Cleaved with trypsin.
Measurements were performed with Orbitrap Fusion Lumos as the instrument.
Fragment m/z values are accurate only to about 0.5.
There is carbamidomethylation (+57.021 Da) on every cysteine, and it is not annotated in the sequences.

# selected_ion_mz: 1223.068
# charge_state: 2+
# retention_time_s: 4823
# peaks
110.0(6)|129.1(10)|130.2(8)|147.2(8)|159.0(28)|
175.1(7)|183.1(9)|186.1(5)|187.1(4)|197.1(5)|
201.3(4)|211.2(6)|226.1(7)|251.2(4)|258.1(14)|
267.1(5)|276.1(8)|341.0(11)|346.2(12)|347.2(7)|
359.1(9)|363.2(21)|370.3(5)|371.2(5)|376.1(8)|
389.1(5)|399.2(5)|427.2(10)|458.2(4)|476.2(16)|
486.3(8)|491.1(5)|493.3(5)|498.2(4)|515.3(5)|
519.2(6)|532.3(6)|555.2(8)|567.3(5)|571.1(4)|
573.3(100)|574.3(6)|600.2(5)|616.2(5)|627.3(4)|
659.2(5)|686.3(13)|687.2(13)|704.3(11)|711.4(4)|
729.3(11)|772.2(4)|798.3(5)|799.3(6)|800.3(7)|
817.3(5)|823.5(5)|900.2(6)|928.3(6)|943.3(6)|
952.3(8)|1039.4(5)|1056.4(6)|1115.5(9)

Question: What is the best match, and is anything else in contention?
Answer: GDWCGQLQQAWYEHIPLSEK - 99%

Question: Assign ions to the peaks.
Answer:
110.0  imm. H
129.1  y1-H2O
147.2  y1
159.0  imm. W
258.1  y2-H2O
276.1  y2
341.0  b3-H2O
346.2  y3-NH3
359.1  b3
363.2  y3
458.2  y4-H2O
476.2  y4
491.1  a4
519.2  b4
555.2  y5-H2O
573.3  y5
574.3  y5 isotope
686.3  y6
687.2  b6-NH3 or y11^2+
704.3  b6
799.3  b7-H2O
800.3  b7-NH3
817.3  b7
823.5  y7
928.3  b8-NH3
952.3  y8
1056.4  b9-NH3
1115.5  y9

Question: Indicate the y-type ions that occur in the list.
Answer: y1, y2, y3, y4, y5, y6, y7, y8 and y9.